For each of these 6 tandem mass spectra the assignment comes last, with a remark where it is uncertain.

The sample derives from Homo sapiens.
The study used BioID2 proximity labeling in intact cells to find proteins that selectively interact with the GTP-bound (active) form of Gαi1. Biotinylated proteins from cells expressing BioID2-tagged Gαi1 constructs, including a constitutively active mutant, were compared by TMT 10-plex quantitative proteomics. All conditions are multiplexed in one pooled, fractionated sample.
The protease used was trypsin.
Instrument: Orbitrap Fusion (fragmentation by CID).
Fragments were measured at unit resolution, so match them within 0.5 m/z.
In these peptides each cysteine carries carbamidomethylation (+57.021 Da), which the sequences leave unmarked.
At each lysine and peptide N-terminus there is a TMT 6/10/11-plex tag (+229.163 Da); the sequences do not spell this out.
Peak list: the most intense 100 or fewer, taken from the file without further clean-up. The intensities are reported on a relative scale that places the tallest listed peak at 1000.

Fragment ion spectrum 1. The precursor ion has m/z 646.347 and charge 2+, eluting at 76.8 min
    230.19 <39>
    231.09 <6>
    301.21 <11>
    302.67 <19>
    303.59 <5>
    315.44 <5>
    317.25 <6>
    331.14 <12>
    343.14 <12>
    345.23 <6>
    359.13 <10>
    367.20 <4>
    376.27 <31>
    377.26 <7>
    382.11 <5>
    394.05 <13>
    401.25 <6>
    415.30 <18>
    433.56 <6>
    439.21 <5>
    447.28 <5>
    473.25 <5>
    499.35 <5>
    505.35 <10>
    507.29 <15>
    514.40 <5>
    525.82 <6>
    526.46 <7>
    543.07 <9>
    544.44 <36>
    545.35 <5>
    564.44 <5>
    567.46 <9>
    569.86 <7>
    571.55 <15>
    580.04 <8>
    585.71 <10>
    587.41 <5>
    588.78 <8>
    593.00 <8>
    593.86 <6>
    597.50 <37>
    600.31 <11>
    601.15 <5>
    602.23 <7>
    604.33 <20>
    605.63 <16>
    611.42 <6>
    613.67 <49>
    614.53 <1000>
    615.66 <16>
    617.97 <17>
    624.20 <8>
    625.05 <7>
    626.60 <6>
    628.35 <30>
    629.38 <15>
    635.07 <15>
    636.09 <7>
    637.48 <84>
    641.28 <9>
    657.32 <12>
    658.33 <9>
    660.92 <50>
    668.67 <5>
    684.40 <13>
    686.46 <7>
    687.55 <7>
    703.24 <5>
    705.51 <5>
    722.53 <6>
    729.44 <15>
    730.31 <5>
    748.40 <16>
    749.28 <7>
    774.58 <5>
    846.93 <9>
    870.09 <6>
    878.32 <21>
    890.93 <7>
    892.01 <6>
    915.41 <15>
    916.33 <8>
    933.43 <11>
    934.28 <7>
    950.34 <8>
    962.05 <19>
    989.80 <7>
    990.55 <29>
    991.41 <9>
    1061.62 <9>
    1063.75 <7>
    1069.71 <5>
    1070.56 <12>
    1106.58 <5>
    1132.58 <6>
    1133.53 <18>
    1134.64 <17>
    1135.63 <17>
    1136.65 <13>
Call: unassigned

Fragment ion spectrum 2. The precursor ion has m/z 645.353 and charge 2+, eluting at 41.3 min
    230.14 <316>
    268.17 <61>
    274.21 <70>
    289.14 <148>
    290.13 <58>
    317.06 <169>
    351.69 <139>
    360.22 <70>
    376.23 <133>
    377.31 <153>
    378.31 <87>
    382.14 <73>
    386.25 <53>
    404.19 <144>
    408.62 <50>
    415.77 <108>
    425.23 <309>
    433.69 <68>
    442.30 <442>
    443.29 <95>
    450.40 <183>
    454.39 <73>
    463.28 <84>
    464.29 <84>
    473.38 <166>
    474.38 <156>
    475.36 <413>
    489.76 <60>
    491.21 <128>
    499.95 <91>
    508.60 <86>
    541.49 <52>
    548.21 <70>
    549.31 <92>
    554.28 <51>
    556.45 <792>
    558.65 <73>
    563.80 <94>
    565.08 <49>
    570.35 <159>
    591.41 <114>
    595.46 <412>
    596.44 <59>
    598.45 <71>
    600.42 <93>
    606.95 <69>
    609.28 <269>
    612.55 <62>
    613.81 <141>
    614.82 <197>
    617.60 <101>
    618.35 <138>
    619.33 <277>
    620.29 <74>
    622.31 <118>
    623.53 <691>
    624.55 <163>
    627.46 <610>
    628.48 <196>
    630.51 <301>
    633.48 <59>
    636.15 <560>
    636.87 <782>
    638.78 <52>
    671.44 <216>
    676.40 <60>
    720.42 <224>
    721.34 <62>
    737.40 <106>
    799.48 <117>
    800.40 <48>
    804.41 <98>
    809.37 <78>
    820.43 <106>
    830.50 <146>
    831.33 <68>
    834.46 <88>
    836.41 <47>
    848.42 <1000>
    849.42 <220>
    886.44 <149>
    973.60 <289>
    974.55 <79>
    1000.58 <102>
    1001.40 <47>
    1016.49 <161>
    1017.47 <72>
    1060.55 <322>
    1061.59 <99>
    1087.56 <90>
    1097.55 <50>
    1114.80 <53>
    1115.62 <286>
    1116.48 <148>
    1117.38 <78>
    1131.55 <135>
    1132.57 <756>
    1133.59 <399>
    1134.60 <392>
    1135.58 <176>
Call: none found

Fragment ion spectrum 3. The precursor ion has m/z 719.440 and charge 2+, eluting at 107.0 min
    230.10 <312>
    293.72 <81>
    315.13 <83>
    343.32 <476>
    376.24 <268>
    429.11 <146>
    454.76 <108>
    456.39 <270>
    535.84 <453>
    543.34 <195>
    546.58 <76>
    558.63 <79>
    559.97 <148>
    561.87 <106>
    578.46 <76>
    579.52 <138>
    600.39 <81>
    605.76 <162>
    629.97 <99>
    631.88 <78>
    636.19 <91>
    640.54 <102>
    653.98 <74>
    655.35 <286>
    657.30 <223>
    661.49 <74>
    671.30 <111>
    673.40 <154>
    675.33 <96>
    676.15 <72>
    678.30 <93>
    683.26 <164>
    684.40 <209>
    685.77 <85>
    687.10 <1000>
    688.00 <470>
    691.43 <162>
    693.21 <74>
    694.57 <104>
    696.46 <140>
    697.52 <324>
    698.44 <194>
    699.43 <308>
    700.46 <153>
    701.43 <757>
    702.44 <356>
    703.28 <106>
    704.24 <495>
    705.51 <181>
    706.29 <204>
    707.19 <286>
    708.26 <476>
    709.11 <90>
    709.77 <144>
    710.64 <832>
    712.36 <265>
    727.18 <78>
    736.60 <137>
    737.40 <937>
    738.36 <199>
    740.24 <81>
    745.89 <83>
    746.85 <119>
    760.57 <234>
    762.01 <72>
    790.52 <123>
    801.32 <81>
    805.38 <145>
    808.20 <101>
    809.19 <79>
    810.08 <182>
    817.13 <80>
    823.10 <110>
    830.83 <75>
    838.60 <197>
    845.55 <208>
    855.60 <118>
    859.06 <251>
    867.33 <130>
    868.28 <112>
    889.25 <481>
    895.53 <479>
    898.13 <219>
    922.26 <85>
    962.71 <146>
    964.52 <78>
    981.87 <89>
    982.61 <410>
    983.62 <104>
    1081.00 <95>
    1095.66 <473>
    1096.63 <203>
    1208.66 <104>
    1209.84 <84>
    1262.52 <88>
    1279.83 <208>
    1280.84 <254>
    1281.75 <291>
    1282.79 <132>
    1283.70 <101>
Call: ILSGTPTYK - 95%
Cleavages seen: 7 of 8; From protein: Zinc finger protein 597 (ZNF597, Q96LX8); Organism: Homo sapiens
Explained peaks:
b1: 343.32
y1: 376.24
b2: 456.39
b3: 543.34
b4: 600.39
y3: 640.54
b5: 701.43
b5 isotope: 702.44
parent-H2O 2+: 710.64
y4: 737.40
y4 isotope: 738.36
y5: 838.60
y6: 895.53
y7-H2O: 964.52
y7: 982.61
y7 isotope: 983.62
y8: 1095.66
y8 isotope: 1096.63

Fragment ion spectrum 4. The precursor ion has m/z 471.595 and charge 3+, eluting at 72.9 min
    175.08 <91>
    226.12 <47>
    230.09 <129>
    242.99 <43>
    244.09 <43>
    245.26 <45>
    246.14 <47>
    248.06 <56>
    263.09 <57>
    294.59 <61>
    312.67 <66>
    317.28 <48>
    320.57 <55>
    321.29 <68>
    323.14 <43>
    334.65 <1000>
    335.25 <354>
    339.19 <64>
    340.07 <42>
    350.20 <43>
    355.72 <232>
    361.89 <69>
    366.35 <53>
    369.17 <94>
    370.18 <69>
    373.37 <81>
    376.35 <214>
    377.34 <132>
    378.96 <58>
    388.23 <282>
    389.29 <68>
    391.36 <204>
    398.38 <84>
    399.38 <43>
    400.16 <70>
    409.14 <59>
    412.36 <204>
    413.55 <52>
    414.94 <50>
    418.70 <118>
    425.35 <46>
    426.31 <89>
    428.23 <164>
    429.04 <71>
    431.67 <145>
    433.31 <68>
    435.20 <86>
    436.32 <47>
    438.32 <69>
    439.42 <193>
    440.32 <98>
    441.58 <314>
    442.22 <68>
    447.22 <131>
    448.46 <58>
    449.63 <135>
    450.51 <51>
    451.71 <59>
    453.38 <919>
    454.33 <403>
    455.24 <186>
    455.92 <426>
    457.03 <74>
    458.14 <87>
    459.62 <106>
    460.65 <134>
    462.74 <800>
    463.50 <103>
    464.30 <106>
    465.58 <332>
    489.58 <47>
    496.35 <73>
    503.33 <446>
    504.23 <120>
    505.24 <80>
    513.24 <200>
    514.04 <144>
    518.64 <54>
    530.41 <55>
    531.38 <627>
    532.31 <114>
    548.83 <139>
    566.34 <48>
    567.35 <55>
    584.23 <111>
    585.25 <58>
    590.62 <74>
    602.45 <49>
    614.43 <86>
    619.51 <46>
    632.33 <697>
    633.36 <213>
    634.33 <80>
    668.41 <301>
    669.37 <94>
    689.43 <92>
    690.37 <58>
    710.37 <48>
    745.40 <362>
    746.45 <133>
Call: no peptide assigned

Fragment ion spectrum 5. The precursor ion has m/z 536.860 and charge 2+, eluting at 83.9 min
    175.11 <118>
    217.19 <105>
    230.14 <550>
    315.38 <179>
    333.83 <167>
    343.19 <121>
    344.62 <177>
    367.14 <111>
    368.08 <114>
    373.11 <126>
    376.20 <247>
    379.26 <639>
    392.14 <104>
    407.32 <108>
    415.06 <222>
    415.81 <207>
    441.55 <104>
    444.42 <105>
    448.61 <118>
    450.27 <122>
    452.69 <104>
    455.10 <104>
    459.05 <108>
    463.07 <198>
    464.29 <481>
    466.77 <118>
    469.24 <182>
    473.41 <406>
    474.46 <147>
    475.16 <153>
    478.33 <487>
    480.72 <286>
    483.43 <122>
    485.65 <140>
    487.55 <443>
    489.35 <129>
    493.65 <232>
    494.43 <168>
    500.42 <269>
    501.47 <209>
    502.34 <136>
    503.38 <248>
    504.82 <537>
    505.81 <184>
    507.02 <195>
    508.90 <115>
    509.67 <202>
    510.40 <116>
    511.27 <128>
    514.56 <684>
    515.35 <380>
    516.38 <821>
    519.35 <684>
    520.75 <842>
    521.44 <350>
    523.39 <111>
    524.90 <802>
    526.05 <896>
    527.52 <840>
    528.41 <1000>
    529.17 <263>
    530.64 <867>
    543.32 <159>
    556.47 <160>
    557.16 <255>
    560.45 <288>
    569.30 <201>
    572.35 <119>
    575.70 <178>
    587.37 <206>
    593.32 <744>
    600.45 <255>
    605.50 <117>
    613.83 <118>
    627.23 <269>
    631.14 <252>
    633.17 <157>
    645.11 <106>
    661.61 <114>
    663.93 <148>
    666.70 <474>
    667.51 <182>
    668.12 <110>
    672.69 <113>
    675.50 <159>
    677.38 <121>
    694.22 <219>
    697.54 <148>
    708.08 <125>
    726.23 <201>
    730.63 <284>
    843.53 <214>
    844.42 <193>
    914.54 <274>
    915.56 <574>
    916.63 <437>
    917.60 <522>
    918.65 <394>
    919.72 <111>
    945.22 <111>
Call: unknown

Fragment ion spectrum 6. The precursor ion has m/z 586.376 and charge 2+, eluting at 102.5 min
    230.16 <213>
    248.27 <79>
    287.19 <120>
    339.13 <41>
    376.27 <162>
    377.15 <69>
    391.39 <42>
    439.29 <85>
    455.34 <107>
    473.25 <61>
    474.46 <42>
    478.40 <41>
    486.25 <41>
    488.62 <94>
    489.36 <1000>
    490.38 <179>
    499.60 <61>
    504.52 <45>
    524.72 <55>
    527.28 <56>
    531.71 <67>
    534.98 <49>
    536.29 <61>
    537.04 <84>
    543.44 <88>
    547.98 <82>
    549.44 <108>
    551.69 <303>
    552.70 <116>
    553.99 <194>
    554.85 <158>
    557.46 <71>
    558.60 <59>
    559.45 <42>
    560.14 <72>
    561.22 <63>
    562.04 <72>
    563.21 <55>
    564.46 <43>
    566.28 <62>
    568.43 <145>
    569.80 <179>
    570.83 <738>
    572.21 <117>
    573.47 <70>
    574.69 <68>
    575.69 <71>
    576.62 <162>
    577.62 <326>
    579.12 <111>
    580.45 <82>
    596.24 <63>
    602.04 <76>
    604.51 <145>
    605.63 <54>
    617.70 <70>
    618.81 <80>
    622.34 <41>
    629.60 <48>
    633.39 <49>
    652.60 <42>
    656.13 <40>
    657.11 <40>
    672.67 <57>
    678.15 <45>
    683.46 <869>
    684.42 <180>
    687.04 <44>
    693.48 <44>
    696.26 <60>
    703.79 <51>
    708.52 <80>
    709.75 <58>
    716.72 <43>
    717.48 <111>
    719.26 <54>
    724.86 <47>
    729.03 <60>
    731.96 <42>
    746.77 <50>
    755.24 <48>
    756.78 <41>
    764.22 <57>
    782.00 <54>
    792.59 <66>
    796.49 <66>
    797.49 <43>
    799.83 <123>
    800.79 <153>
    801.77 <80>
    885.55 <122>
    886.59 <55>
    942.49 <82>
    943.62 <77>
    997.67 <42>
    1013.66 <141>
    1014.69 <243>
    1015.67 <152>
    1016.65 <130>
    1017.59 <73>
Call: GPALDIK - 40%; none of these - 60%
Explained peaks:
b1: 287.19
y1: 376.27
b3: 455.34
y2: 489.36
y2 isotope: 490.38
b4: 568.43
parent-H2O 2+: 577.62
y3: 604.51
y3 isotope: 605.63
b5: 683.46
b5 isotope: 684.42
y4: 717.48
b6: 796.49
b6 isotope: 797.49
y6: 885.55
y6 isotope: 886.59